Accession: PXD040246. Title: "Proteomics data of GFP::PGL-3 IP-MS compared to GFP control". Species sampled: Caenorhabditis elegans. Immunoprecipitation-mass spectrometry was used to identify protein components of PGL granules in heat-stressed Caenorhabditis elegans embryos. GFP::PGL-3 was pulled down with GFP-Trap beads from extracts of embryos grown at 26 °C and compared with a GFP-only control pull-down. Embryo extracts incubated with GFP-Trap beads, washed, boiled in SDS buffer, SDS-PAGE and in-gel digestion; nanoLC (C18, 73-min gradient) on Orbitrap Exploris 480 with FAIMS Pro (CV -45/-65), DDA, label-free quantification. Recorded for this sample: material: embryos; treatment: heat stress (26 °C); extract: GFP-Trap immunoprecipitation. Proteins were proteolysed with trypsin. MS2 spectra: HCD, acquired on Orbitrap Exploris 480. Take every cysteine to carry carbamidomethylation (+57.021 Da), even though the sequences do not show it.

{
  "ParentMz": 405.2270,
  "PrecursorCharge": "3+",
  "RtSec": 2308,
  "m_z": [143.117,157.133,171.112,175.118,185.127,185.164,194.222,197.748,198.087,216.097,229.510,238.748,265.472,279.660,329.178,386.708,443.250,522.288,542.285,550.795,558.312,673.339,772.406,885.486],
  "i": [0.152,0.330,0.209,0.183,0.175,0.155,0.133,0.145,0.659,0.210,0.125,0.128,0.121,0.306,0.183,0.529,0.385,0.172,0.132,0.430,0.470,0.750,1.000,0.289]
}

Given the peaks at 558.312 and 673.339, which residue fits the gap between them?
Taking the difference yields 115.027, in agreement with aspartate (D), residue mass 115.027.

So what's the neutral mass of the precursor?
The expression (m/z − 1.00728) × 3 evaluates to 1212.659 Da.

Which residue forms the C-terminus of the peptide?
R, arginine.

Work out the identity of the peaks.
* 772.406 = y6
* 673.339 = y5
* 198.087 = internal GSA-H2O
* 386.708 = y6++
* 558.312 = y4
* 550.795 = y10++
* 443.250 = y7++
* 157.133 = internal AI-CO
* 279.660 = y4++
* 885.486 = y7
* 216.097 = internal GSA
* 171.112 = b2
* 329.178 = b4
* 175.118 = y1
* 185.127 = internal AI
* 522.288 = y9++
* 143.117 = a2
* 542.285 = y10-NH3++

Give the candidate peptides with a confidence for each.
LGSAIVDHVFR
Estimated confidence: confident

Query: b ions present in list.
b2 and b4.

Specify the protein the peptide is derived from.
Protein transport protein sec-16A.1 (sec-16A.1, P34643), residues 236 to 246.

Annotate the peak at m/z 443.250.
Peak m/z 443.250 -> y7++: the last 7 residues (IVDHVFR), charge 2+.

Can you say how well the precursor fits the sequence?
Compared with the calculated m/z (405.2278), the error amounts to -1.9 ppm.